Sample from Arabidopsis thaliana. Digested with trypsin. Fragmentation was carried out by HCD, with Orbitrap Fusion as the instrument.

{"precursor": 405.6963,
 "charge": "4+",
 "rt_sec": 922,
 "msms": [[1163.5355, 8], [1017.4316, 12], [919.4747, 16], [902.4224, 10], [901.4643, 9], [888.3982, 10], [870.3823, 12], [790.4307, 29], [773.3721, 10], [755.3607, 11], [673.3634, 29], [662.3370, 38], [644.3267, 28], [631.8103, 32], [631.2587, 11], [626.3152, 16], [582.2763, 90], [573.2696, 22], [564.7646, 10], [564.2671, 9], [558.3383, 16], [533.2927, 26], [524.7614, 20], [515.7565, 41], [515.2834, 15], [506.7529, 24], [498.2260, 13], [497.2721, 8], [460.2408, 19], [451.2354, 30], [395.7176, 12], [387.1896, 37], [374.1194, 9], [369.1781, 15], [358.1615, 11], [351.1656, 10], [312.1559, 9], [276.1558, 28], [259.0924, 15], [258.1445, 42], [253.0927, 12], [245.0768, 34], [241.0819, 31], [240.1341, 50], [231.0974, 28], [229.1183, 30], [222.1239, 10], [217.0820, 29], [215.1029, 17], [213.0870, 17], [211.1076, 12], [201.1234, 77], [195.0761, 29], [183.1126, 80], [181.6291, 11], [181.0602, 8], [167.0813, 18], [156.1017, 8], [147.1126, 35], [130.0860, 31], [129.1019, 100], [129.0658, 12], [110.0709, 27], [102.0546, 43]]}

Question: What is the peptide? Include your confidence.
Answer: VEEVDEEKEKEEK
P(correct): 99%

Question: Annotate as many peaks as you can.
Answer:
ion	m/z
Imm-E	102.0546
y1-H2O+	129.1019
y1-NH3+	130.0860
y1+	147.1126
a2+	201.1234
b2-H2O+	211.1076
internal-VD	215.1029
internal-DE-CO	217.0820
b2+	229.1183
internal-EE-CO	231.0974
internal-EE-H2O	241.0819
internal-DE	245.0768
y2-H2O+	258.1445
internal-EE	259.0924
y2+	276.1558
b3+	358.1615
internal-DEE	374.1194
y3-H2O+	387.1896
y6++	395.7176
y7-H2O++	451.2354
y7++	460.2408
y4-H2O+	515.2834
y8-H2O++	515.7565
y8++	524.7614
y4+	533.2927
y9-H2O++	573.2696
y9++	582.2763
y10++	631.8103
y5-H2O+	644.3267
y5+	662.3370
y6+	790.4307
y7-H2O+	901.4643
y7+	919.4747
y9+	1163.5355

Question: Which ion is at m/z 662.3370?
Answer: The peak at m/z 662.3370 comes from y5+, that is, the last 5 residues (EKEEK), charge 1+.

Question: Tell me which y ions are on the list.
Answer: y1, y2, y4, y5, y6, y7, y8, y9 and y10.

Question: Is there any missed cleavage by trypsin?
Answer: Yes; the enzyme missed 2, after K8 and K10.